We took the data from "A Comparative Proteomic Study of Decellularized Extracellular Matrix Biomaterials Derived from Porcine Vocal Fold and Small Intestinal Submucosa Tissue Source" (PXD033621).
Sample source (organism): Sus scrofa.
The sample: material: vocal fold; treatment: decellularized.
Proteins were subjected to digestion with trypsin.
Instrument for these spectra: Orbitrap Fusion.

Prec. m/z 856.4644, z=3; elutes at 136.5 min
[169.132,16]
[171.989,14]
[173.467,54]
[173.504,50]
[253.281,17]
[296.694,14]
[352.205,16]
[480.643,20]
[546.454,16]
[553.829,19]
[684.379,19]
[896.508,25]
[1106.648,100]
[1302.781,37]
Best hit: GAILNISSASGMYPVPLLTIYSATK
Est. probability: 60%
Peak assignments: 553.829 is y10++, 896.508 is y8, 1106.648 is y10, 1302.781 is y12